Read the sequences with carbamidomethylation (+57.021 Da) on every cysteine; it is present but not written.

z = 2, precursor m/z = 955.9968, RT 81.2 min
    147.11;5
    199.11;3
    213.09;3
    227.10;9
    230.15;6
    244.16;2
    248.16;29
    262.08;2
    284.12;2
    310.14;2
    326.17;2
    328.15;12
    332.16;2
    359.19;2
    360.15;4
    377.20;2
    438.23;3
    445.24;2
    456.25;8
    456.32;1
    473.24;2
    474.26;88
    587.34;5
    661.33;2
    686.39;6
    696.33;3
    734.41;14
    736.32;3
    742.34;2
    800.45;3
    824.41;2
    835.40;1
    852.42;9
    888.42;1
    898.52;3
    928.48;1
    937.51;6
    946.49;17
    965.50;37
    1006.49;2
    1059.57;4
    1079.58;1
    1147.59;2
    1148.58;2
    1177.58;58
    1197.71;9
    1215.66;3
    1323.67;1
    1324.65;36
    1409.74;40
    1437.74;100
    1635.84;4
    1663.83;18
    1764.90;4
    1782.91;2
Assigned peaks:
* 147.11 = y1
* 248.16 = y2
* 377.20 = y3
* 474.26 = y4
* 587.34 = y5
* 734.41 = y6
* 946.49 = y8
* 1059.57 = y9
* 1215.66 = y11
* 686.39 = y12(2+)
* 800.45 = y14(2+)
* 696.33 = b6
* 852.42 = b8
* 965.50 = b9
* 1177.58 = b11
* 1324.65 = b12
* 1437.74 = b13
* 1663.83 = b15
* 230.15 = y2-18
* 359.19 = y3-18
* 456.25 = y4-18
* 928.48 = y8-18
* 1782.91 = y16-17
* 736.32 = b7-17
* 835.40 = b8-17
* 284.12 = a3
* 937.51 = a9
* 1409.74 = a13
* 1635.84 = a15
* 199.11 = PE-28 internal
* 213.09 = PD internal
* 227.10 = PE internal
* 310.14 = PET-18 internal
* 326.17 = LPD internal
* 328.15 = PET internal
* 360.15 = PDF internal
* 473.24 = LPDF internal
Possible sequences:
#1 (-17.03)-QAEIDRGVLPDFLPETK, probability 0.99
Error: +0.3 ppm | Matched intensity: 93% | Protein: Malate synthase (SMACR_05223, A0A8S8ZTF3) | Protein's organism: Sordaria macrospora

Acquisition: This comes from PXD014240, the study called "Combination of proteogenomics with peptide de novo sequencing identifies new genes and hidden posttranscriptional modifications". Taxon: Sordaria macrospora. Recorded for this sample: strain: R19027 (wild type); genotype: wild type; genome: PRJNA391581; material: mycelium; time: 7 days; medium: BMM liquid medium; method: trypsin digestion, pH 8. The proteins were cleaved with trypsin.